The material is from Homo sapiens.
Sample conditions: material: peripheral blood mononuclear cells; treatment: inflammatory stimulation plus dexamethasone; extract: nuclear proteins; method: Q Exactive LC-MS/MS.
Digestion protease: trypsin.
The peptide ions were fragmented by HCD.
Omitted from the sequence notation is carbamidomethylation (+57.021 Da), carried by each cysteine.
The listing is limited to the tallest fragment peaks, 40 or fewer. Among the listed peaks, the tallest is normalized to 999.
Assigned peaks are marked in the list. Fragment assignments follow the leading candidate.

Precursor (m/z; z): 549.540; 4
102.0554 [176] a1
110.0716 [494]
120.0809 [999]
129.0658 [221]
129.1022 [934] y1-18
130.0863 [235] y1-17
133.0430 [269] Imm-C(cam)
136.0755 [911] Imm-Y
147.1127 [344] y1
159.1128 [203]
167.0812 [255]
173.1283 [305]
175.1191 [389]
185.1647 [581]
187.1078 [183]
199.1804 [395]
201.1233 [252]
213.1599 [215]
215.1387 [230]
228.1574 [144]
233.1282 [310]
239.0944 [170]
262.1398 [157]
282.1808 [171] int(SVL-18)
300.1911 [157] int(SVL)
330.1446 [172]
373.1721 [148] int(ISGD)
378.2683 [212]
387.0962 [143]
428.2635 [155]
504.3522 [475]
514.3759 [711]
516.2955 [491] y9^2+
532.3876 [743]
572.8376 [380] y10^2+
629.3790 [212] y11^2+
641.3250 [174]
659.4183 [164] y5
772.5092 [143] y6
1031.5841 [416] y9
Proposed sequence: EMACPYSVLISGDIKDRLK
Match confidence: strong
Monoisotopic mass: 2194.1126 Da
Backbone bonds with an ion: 6 of 18
Source protein: Protein FAM98B (FAM98B, Q52LJ0)
Position in protein: 90-108
Protein's organism: Homo sapiens
Measured neutral mass: 2194.131 Da
Order not fixed by the main ion series: E1-V8, S11-D13, K15-L18